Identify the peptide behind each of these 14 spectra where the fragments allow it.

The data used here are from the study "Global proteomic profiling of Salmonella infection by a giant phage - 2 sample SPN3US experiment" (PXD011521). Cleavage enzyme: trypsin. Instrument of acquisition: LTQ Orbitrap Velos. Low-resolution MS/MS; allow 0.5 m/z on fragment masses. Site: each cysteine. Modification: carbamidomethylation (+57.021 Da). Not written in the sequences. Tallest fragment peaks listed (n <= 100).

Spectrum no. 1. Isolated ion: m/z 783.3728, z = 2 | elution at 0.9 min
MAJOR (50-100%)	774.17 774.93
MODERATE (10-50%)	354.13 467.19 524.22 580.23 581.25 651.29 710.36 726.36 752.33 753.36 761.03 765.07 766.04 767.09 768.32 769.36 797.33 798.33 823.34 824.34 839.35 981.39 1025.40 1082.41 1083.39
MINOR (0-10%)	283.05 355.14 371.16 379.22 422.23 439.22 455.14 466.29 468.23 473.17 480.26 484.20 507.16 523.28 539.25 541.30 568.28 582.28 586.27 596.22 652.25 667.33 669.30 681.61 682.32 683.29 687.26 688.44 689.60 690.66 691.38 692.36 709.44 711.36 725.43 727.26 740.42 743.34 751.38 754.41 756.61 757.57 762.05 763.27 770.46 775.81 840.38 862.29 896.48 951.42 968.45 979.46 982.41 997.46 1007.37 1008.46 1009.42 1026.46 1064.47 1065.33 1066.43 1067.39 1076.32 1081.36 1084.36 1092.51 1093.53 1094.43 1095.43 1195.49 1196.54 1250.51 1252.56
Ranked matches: unassigned
Measured neutral mass: 1564.731 Da

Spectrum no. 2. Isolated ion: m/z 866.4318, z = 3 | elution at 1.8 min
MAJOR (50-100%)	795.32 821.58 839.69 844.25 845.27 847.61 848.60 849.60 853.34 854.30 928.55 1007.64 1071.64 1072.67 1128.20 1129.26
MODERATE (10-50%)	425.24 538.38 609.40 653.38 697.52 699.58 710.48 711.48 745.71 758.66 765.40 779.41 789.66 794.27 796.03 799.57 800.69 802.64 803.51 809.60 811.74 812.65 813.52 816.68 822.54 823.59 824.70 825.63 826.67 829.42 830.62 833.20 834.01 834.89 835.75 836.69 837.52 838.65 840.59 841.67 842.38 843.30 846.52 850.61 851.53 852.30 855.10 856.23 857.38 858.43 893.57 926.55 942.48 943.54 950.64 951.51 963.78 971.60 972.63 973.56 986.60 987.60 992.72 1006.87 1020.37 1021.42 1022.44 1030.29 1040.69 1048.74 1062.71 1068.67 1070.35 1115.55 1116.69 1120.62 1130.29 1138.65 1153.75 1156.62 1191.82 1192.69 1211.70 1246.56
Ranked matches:
#1 VNKLELNYDNFMEEFTAILHR at M+1 [95%]
Modified residues: none
Share of listed intensity explained: 21%
Measured neutral mass: 2596.274 Da (M+1 peak)
Fragment matches: 425.24 is y3 | 538.38 is y4 | 609.40 is y5 | 697.52 is b6 or y11++ | 710.48 is y6 | 711.48 is y6 M+1 | 857.38 is y7 | 858.43 is y7 M+1 | 893.57 is y14++ | 950.64 is y15++ | 986.60 is y8 | 987.60 is y8 M+1 | 1006.87 is y16++ | 1030.29 is b17++ | 1071.64 is y17++ | 1115.55 is y9 | 1116.69 is y9 M+1 | 1128.20 is y18++ | 1211.70 is b20++ | 1246.56 is y10

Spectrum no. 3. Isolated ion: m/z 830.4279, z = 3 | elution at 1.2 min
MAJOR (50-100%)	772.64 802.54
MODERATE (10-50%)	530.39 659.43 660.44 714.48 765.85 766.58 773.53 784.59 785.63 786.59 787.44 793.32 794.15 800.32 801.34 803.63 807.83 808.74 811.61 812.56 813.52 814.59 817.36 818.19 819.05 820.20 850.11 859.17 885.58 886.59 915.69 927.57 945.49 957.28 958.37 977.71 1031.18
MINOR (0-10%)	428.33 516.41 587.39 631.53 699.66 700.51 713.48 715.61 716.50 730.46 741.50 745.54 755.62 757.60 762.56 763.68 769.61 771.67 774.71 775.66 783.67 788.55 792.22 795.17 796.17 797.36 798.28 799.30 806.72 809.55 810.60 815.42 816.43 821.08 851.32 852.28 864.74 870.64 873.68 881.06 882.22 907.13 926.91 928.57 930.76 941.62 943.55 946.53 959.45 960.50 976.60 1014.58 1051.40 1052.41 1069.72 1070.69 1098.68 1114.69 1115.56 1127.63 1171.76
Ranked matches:
#1 GSVAIDDEGTPGQYNVLIENGVLK at M+1 [80%]
#2 GSVAIDDEGTPGQYNVLIEN(deam)GVLK [5%]
The 1 Da shift has two readings: isotope or deamidation.
Measured neutral mass: 2488.262 Da (M+1 peak)
Fragment matches, taking the likeliest candidate: 428.33 is b5 | 530.39 is y5 | 659.43 is y6 | 660.44 is y6 M+1 | 772.64 is y7 or y14++ | 787.44 is b8 | 788.55 is b8 M+1 | 802.54 is b16++ | 859.17 is b17++ | 885.58 is y8 | 886.59 is y8 M+1 | 915.69 is b18++ | 945.49 is b10 | 946.53 is b10 M+1 | 1031.18 is y19++ | 1098.68 is y10 | 1171.76 is b23++

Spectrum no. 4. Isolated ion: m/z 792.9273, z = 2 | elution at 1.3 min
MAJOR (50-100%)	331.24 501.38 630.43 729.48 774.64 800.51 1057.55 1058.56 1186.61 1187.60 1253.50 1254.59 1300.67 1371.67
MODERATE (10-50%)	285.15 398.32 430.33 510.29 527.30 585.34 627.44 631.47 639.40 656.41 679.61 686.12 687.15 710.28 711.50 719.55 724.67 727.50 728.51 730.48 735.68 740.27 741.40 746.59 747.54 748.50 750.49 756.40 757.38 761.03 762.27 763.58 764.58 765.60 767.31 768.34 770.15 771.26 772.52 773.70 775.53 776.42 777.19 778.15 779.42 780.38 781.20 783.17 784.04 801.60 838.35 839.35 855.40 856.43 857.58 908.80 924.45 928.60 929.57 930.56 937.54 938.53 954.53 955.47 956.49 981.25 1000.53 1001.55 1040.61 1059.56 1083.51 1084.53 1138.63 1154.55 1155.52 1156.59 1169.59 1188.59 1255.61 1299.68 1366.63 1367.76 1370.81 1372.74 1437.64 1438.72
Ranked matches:
#1 NVALEEQ(deam)AVEAVLAK [98%]
Modified residues: deamidation on Q7
Precursor mass error: -0.4 ppm
Share of listed intensity explained: 54%
Measured neutral mass: 1583.840 Da
Fragment matches: 285.15 is b3 | 331.24 is y3 | 398.32 is b4 | 430.33 is y4 | 501.38 is y5 | 510.29 is b5-NH3 | 527.30 is b5 | 630.43 is y6 | 631.47 is y6 M+1 | 639.40 is b6-NH3 | 656.41 is b6 | 729.48 is y7 | 730.48 is y7 M+1 | 757.38 is a7 | 767.31 is b7-H2O | 800.51 is y8 | 801.60 is y8 M+1 | 838.35 is b8-H2O | 839.35 is b8-NH3 | 929.57 is y9 | 930.56 is y9 M+1 | 937.54 is b9-H2O | 938.53 is b9-NH3 | 955.47 is b9 | 956.49 is b9 M+1 | 1040.61 is y10-H2O | 1058.56 is y10 | 1059.56 is y10 M+1 | 1084.53 is b10 | 1138.63 is b11-NH3 | 1155.52 is b11 | 1156.59 is b11 M+1 | 1169.59 is y11-H2O | 1187.60 is y11 | 1188.59 is y11 M+1 | 1254.59 is b12 | 1255.61 is b12 M+1 | 1300.67 is y12 | 1367.76 is b13 | 1371.67 is y13 | 1372.74 is y13 M+1 | 1438.72 is b14

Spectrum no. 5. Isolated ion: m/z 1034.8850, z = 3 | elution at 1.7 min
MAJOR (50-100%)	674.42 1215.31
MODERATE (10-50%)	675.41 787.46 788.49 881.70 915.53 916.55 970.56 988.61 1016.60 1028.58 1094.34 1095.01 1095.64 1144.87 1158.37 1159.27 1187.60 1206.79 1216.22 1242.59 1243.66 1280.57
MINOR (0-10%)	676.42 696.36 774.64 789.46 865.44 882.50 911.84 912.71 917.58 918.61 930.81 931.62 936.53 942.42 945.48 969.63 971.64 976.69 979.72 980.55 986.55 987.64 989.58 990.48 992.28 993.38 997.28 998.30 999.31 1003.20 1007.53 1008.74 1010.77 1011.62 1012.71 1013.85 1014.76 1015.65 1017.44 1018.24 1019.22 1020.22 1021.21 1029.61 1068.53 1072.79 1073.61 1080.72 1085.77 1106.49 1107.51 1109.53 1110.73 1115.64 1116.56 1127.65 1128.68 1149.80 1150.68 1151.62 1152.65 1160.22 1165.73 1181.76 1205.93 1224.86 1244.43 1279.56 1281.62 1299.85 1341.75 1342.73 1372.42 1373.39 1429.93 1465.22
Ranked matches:
#1 VITDVHEASQAQ(deam)PVADVVDVIQLPAFLAR [65%]
#2 VITDVHEASQ(deam)AQPVADVVDVIQLPAFLAR [30%]
The site of the modification is ambiguous.
Measured neutral mass: 3101.633 Da
Fragment matches, taking the likeliest candidate: 674.42 is y6 | 675.41 is y6 M+1 | 787.46 is y7 | 788.49 is y7 M+1 | 865.44 is b8 | 881.70 is b17++ | 915.53 is y8 | 916.55 is y8 M+1 | 930.81 is y26+++ or b18++ | 988.61 is b19++ | 1028.58 is y9 | 1029.61 is y9 M+1 | 1095.01 is b21++ | 1127.65 is y10 | 1151.62 is b11 | 1152.65 is b11 M+1 | 1158.37 is b22++ | 1215.31 is b23++ | 1242.59 is y11 | 1243.66 is y11 M+1 | 1280.57 is b12 | 1281.62 is b12 M+1 | 1341.75 is y12 | 1342.73 is y12 M+1

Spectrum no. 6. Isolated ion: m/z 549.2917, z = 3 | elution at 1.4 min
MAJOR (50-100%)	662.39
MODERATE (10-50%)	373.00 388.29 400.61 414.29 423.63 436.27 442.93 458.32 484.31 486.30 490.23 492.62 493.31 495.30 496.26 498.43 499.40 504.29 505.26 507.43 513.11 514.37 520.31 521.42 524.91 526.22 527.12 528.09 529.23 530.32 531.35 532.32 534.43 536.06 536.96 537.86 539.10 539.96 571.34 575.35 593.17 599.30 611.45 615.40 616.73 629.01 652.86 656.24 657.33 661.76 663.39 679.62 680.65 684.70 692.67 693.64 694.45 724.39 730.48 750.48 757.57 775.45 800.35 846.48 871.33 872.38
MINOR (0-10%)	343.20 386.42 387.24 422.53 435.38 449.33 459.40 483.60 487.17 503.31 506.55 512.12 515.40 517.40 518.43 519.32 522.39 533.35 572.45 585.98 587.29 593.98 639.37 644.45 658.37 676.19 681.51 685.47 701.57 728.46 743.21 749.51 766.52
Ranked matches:
#1 ADVQGSVE(me)AISDSLLK [90%]
Modified residues: methylation on E8
Precursor mass error: -2.3 ppm
Share of listed intensity explained: 26%
Measured neutral mass: 1644.853 Da
Fragment matches: 414.29 is b4 | 436.27 is b9++ | 492.62 is b10++ | 495.30 is y9++ | 536.06 is b11++ or y10-H2O++ | 575.35 is y5 | 662.39 is y6 | 663.39 is y6 M+1 | 730.48 is y14++ | 775.45 is y7 | 800.35 is b8 | 846.48 is y8 | 871.33 is b9 | 872.38 is b9 M+1

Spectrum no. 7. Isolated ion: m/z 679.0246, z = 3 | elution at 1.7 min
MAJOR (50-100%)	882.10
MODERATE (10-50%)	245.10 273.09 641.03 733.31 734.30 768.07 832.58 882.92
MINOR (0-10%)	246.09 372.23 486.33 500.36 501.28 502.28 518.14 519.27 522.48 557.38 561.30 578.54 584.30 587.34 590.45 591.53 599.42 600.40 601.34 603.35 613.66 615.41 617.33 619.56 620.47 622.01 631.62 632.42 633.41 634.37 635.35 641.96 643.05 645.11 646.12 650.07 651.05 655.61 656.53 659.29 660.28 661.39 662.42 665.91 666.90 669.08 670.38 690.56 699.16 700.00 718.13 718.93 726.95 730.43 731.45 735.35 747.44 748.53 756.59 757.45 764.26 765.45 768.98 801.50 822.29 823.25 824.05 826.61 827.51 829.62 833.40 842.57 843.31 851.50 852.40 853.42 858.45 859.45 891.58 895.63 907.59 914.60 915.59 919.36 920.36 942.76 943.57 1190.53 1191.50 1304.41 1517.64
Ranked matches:
#1 (+26)-VFVEVFDEEALKLEDVK [85%]
Modified residues: an acetaldehyde adduct on the N-terminus
Precursor mass error: -2.0 ppm
Share of listed intensity explained: 39%
Measured neutral mass: 2034.052 Da
Fragment matches: 245.10 is a2 | 273.09 is b2 | 372.23 is b3 | 501.28 is b4 | 502.28 is b4 M+1 | 600.40 is b5 | 601.34 is b5 M+1 | 603.35 is y5 | 718.13 is y12++ | 731.45 is y6 | 747.44 is b6 | 768.07 is y13++ | 832.58 is y14++ | 882.10 is y15++ | 1191.50 is b10

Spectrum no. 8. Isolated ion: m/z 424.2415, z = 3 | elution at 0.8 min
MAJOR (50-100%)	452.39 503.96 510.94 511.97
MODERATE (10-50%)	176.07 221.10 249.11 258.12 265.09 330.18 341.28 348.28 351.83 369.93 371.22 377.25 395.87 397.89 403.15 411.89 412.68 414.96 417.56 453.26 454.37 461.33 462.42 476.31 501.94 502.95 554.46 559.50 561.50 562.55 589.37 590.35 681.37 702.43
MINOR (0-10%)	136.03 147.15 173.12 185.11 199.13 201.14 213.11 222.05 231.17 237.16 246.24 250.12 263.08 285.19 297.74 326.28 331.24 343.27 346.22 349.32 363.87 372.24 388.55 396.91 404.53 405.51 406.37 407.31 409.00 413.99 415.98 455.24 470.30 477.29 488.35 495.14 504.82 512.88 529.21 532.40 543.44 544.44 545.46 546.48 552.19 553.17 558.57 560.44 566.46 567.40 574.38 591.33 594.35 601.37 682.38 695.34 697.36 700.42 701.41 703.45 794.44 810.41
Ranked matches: no peptide assigned
Measured neutral mass: 1269.703 Da

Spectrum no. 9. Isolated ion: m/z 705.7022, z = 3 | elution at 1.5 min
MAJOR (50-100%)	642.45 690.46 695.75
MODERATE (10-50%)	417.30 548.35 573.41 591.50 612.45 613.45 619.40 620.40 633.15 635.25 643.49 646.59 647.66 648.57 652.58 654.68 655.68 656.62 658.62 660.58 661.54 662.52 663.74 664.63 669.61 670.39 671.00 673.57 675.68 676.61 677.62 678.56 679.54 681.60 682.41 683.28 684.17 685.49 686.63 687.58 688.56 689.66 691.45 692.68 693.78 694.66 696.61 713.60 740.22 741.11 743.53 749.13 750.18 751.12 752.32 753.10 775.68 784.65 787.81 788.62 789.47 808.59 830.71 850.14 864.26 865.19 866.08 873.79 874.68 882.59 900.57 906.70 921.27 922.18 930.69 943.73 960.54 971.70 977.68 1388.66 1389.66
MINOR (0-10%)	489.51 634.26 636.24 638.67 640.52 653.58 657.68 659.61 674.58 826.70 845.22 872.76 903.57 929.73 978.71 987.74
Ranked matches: no confident match
Measured neutral mass: 2114.085 Da

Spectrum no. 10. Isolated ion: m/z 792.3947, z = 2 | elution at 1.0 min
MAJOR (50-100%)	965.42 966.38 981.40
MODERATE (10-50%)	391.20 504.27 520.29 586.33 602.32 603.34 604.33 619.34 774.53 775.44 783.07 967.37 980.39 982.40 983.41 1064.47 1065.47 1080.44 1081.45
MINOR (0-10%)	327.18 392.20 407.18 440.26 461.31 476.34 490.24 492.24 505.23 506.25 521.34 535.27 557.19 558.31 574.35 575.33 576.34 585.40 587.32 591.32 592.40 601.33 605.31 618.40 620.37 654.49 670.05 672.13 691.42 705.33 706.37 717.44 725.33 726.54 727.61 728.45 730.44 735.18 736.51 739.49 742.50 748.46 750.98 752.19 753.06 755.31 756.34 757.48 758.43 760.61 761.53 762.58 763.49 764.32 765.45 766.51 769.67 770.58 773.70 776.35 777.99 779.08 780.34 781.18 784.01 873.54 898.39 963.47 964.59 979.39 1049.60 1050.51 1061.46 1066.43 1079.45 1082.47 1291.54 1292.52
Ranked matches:
#1 LYNIVP(ox)YGIDESGK [40%]
Measured neutral mass: 1582.775 Da
Fragment matches: 391.20 is b3 | 392.20 is b3 M+1 | 476.34 is a4 | 504.27 is b4 | 535.27 is y5 | 575.33 is a5 | 585.40 is b5-H2O | 586.33 is b5-NH3 | 587.32 is b5-NH3 M+1 | 603.34 is b5 | 604.33 is b5 M+1 | 705.33 is y7 | 706.37 is y7 M+1 | 963.47 is y9-H2O | 964.59 is y9-H2O M+1 | 981.40 is y9 | 982.40 is y9 M+1 | 1049.60 is b9 | 1050.51 is b9 M+1 | 1080.44 is y10 | 1081.45 is y10 M+1

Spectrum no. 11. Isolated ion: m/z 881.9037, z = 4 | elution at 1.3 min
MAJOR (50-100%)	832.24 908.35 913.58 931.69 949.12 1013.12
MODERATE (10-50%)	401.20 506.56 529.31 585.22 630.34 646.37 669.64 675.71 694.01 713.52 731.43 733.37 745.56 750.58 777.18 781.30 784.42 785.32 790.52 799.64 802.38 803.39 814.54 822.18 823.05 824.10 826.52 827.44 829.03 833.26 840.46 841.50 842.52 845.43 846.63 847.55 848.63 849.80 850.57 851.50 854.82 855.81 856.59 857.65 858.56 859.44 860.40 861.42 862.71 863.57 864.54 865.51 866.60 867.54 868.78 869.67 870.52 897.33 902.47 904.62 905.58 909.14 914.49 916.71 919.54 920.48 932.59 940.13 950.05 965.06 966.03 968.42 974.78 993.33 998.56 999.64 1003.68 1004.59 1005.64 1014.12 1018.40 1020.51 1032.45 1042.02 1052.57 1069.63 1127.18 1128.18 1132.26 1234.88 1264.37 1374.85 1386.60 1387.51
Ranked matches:
#1 LDAATMQAPVSDADIQAYYDQHVDQFTQPER at M+1 [90%]
Modified residues: none
Share of listed intensity explained: 34%
Measured neutral mass: 3523.586 Da (M+1 peak)
Fragment matches: 401.20 is y3 | 529.31 is y4 | 585.22 is b6-H2O | 630.34 is y5 | 731.43 is b7 | 750.58 is b15++ | 802.38 is b8 | 803.39 is b8 M+1 | 814.54 is b16++ | 849.80 is b17++ | 905.58 is y7 | 908.35 is y23+++ | 913.58 is y14++ | 931.69 is b18++ | 949.12 is y15++ | 998.56 is b10 | 1013.12 is y16++ or b19++ | 1020.51 is y8 | 1069.63 is y17++ | 1127.18 is y18++ | 1386.60 is b14 | 1387.51 is b14 M+1

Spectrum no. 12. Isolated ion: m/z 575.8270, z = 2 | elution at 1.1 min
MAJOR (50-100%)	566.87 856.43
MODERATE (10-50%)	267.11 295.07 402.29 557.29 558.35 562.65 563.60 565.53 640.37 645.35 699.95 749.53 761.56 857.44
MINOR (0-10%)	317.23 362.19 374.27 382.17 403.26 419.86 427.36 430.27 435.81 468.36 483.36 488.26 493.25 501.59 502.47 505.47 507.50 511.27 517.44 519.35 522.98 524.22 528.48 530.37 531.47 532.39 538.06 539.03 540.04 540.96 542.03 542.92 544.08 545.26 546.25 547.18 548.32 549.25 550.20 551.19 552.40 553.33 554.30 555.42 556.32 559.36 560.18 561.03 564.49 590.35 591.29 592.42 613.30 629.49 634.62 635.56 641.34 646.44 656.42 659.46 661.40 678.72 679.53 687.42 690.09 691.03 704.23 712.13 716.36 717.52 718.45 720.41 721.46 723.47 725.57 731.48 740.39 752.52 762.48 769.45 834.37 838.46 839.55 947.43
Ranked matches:
#1 FFSQ(deam)PLLLGK [99%]
Modified residues: deamidation on Q4
Precursor mass error: -3.4 ppm
Share of listed intensity explained: 44%
Measured neutral mass: 1149.639 Da
Fragment matches: 267.11 is a2 | 295.07 is b2 | 317.23 is y3 | 382.17 is b3 | 419.86 is y8-H2O++ | 430.27 is y4 | 493.25 is b4-H2O or y9-H2O++ | 511.27 is b4 | 566.87 is precursor-H2O++ | 640.37 is y6 | 641.34 is y6 M+1 | 704.23 is b6-NH3 | 769.45 is y7 | 834.37 is b7 | 838.46 is y8-H2O | 839.55 is y8-H2O M+1 | 856.43 is y8 | 857.44 is y8 M+1 | 947.43 is b8

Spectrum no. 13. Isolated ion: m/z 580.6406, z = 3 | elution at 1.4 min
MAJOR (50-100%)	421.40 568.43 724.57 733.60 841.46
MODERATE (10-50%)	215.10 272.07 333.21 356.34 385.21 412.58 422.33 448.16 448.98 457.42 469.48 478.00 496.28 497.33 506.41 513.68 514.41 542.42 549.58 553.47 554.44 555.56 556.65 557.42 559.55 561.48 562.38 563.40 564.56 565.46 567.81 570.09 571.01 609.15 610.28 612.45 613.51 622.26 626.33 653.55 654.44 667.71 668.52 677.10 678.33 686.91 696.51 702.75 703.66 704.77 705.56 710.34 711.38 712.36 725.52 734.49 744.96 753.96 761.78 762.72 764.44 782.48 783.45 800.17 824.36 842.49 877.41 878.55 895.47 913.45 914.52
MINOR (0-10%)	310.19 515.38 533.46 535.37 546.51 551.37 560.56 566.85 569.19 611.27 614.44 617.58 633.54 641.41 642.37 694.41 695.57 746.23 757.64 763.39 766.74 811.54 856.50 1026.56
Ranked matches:
#1 DGVLTQWLLTNYSAR at M+3 [99%]
Modified residues: none
Share of listed intensity explained: 24%
Measured neutral mass: 1738.900 Da (M+3 peak)
Fragment matches: 272.07 is b3 | 333.21 is y3 | 385.21 is b4 | 457.42 is b8++ | 469.48 is y8++ | 496.28 is y4 | 497.33 is y4 M+1 | 562.38 is y9++ | 564.56 is b10++ | 610.28 is y5 | 611.27 is y5 M+1 | 626.33 is y10++ | 677.10 is y11++ | 711.38 is y6 | 712.36 is y6 M+1 | 733.60 is y12++ | 811.54 is y14++ | 824.36 is y7 | 895.47 is b8-H2O | 913.45 is b8 | 914.52 is b8 M+1 | 1026.56 is b9

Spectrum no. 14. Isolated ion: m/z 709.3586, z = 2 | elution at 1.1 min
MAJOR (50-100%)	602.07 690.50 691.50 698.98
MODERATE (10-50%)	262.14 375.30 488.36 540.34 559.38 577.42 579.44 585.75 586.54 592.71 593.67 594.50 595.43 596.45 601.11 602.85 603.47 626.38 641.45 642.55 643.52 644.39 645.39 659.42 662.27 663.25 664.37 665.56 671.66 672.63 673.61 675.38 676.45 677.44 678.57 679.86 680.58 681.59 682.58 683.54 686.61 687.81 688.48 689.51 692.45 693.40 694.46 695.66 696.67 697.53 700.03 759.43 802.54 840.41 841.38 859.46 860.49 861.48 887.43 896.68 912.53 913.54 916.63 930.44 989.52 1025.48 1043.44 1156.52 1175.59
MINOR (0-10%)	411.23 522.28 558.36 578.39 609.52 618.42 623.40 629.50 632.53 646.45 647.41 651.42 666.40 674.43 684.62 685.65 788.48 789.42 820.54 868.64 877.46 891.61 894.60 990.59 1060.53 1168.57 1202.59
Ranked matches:
#1 ELDAETAQ(deam)AIISR [99%]
Modified residues: deamidation on Q8
Precursor mass error: -4.9 ppm
Share of listed intensity explained: 21%
Measured neutral mass: 1416.703 Da
Fragment matches: 262.14 is y2 | 375.30 is y3 | 411.23 is b4-H2O | 488.36 is y4 | 540.34 is b5-H2O | 558.36 is b5 | 559.38 is y5 | 688.48 is y6 | 759.43 is y7 | 841.38 is b8-H2O | 859.46 is b8 | 860.49 is y8 | 861.48 is y8 M+1 | 930.44 is b9 | 989.52 is y9 | 990.59 is y9 M+1 | 1025.48 is b10-H2O | 1043.44 is b10 | 1060.53 is y10 | 1156.52 is b11 | 1175.59 is y11